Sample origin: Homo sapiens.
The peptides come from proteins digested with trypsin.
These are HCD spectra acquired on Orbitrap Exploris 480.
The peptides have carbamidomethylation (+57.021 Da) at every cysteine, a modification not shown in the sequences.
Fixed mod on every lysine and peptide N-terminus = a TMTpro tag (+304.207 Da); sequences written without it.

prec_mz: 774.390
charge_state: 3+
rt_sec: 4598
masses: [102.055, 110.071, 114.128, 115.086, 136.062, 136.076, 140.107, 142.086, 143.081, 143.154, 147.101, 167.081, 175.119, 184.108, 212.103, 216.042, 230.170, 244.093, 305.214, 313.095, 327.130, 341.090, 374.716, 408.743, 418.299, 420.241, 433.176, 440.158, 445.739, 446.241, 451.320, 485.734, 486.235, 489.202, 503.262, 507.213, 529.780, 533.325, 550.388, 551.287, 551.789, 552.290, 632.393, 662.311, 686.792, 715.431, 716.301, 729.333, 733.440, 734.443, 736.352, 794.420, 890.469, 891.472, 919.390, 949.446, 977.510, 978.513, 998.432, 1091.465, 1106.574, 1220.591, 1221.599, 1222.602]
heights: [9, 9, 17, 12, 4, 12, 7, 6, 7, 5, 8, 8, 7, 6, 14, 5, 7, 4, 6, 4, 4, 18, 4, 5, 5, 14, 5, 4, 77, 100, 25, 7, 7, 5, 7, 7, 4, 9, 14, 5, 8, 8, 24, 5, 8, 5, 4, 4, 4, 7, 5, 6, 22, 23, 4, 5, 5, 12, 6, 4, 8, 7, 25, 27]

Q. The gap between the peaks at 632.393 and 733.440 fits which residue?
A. For a gap of 101.047, the match is threonine (T), with residue mass 101.048.

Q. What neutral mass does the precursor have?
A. Neutral mass: 2320.148 Da; formula: (m/z − 1.00728) × 3.

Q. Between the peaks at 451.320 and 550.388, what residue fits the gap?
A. The residue matching the gap of 99.068 is valine (V), residue mass 99.068.

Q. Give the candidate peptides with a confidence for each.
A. DLVTEDGADPNPY[Phospho]VK (confidence 99%)

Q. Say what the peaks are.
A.
| m/z | ion |
|---|---|
| 451.320 | y1 |
| 550.388 | y2 |
| 890.469 | y4 |
| 445.739 | y4^2 |
| 551.287 | y6^2 |
| 420.241 | b1 |
| 533.325 | b2 |
| 632.393 | b3 |
| 733.440 | b4 |
| 977.510 | b6 |
| 1220.591 | b9 |
| 715.431 | b4-18 |
| 244.093 | internal DGA |
| 327.130 | internal DPN |
| 440.158 | internal PY[Phospho]V |
| 102.055 | immonium E |
| 136.076 | immonium Y |
| 216.042 | immonium Y(ph) |
| 305.214 | whole tag |
| 891.472 | y4+i |

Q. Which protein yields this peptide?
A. Phosphatidylinositol 4-phosphate 3-kinase C2 domain-containing subunit alpha (PIK3C2A, O00443), residues 1583 to 1597.

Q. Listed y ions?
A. y1, y2, y4 and y6.